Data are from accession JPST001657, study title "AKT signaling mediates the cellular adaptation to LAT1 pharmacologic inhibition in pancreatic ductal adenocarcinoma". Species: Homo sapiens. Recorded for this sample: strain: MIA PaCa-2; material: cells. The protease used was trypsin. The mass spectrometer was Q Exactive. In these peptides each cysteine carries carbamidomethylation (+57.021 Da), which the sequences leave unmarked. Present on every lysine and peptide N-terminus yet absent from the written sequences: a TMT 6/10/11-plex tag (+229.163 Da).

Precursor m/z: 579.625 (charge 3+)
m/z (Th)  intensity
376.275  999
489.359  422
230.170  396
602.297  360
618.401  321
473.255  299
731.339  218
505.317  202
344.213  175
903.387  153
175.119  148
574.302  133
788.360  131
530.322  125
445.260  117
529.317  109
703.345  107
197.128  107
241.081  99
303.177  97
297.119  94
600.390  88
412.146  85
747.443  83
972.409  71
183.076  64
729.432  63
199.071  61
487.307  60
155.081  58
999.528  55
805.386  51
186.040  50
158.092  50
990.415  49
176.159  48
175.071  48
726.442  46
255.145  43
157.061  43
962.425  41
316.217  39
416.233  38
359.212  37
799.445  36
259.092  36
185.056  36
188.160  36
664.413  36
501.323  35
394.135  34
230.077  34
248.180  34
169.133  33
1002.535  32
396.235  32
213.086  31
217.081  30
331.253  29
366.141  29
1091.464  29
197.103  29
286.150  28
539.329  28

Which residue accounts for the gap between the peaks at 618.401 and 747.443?
Gap 129.042: glutamate (E), residue mass 129.043.

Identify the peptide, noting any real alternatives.
1. NEEEGN(deam)SEEIK (firm, 99%)

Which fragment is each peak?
{"199.071": "internal SE-H2O", "217.081": "internal SE", "230.170": "whole tag", "241.081": "internal EE-H2O", "259.092": "internal EE", "316.217": "a1+", "344.213": "b1+", "376.275": "y1+", "445.260": "a2+", "473.255": "b2+", "489.359": "y2+", "574.302": "a3+", "600.390": "y3-H2O+", "602.297": "b3+", "618.401": "y3+", "703.345": "a4+", "729.432": "y4-H2O+", "731.339": "b4+", "747.443": "y4+", "788.360": "b5+", "903.387": "b6+", "962.425": "a7+", "972.409": "b7-H2O+", "990.415": "b7+"}

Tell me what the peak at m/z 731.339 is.
The peak at m/z 731.339 is b4+: the first 4 residues (NEEE), charge 1+.

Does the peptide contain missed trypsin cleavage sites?
No missed sites.

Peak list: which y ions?
y1, y2, y3 and y4.

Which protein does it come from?
CAAX prenyl protease 1 homolog (ZMPSTE24, O75844), residues 304 to 314.